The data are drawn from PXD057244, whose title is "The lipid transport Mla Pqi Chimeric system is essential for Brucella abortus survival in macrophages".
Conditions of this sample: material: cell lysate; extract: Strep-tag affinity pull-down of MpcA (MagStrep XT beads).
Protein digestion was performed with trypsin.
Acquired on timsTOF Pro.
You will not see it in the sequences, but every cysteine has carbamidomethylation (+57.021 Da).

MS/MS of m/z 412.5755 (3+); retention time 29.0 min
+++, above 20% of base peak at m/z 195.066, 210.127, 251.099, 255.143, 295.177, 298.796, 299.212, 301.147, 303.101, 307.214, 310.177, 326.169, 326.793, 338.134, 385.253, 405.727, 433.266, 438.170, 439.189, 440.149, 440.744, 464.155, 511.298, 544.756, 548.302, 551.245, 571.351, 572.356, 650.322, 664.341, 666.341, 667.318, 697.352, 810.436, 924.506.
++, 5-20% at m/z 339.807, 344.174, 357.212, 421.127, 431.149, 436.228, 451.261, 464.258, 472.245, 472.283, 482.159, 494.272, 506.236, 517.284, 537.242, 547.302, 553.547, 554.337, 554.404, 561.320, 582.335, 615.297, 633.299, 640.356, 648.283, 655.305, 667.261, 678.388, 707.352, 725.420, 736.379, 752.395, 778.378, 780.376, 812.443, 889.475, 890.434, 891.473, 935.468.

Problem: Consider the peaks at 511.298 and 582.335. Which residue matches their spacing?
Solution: gap=71.037; residue=alanine (A); residue mass=71.037

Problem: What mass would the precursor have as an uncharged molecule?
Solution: Using (m/z − 1.00728) × 3, the mass is 1234.705 Da.

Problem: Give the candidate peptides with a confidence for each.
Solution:
#1 LVVNIDAHNLK - secure, 99%

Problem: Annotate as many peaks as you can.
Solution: 511.298 -> y4, 582.335 -> y5 +A, 697.352 -> y6 +D, 810.436 -> y7 +I, 405.727 -> y7^2, 725.420 -> b7, 357.212 -> y3-17, 494.272 -> y4-17

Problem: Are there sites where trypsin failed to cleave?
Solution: No site was missed.

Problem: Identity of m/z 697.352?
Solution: The signal at m/z 697.352 is annotated y6: the last 6 residues (DAHNLK), charge 1+.